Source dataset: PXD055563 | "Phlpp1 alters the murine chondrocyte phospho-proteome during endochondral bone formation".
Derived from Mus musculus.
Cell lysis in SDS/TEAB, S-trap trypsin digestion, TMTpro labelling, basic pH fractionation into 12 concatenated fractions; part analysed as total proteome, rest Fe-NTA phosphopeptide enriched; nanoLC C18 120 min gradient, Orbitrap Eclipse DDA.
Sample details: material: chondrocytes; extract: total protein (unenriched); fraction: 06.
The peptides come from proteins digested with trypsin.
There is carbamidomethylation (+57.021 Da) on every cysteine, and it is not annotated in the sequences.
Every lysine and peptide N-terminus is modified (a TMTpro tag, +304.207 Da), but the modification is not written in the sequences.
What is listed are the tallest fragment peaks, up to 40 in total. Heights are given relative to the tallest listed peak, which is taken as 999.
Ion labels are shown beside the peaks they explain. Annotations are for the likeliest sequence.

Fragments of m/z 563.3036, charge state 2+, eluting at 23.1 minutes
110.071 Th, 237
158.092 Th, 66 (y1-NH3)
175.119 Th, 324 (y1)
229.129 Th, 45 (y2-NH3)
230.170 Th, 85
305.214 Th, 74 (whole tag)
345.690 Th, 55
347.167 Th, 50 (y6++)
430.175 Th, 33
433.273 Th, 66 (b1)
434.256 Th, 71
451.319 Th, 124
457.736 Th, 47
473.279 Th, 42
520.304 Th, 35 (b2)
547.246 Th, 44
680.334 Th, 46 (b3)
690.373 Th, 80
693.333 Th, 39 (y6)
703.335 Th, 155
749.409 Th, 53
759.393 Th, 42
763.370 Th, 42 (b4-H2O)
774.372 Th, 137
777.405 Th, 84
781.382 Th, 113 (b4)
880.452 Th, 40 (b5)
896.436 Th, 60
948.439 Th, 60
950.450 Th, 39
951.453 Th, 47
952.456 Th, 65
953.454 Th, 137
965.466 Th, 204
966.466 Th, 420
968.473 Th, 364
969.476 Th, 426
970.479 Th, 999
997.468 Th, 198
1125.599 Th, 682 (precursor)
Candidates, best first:
#1 QSCTVAR 0.90
Modified residues: only the fixed ones | Elemental formula: C39[13C]7H81N13[15N]2O15S | Calculated mass: 1124.5933 Da | Explained intensity: 27% | Cleavages seen: 6 of 6 | Source protein: 55 kDa erythrocyte membrane protein (Mpp1, P70290) | Residues: 92-98 | Order taken from the database: none